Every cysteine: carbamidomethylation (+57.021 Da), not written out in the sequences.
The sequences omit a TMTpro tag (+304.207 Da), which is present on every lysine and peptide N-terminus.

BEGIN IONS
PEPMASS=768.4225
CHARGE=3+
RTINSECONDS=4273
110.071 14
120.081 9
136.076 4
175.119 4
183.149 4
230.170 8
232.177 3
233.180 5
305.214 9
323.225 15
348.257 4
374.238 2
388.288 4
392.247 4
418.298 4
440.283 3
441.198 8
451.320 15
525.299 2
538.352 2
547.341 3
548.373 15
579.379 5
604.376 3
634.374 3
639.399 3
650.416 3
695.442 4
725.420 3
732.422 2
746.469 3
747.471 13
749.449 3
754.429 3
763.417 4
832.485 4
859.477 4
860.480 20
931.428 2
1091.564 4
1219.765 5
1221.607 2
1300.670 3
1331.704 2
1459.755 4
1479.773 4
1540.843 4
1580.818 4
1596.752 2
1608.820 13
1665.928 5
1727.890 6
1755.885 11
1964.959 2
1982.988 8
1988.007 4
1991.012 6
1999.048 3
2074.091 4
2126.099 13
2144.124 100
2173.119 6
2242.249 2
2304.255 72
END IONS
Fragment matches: immonium F (120.081), tag ion (305.214), b1 (392.247), y1 (451.320), y2 (548.373), b3 (634.374), y3 (695.442), b4 (763.417), b7 (1091.564), b8-NH3 (1221.607), b10 (1479.773), y10 (1540.843), a11 (1580.818), b11 (1608.820), a12 (1727.890), b12 (1755.885)
Shortlist: {"SLEEGRDFIQEFPK": "confident"}
Modified residues: only the fixed ones
Molecular formula: C92[13C]14H165N21[15N]4O31
Precursor error: +0.1 ppm
Cleavages seen: 8 of 13
Protein match: Cytosolic Fe-S cluster assembly factor NUBP2 (Nubp2, Q68FS1)
Protein positions: 235-248
Species: Rattus norvegicus

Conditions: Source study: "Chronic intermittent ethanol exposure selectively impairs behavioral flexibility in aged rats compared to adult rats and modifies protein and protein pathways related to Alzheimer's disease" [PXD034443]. Origin (species): Rattus norvegicus. Conditions of this sample: material: hippocampus; time: aged (70 weeks old at start); tmt mix: ethanol gavage and water gavage rats; fraction: 22. The digesting enzyme was trypsin. These spectra were measured on Q Exactive HF.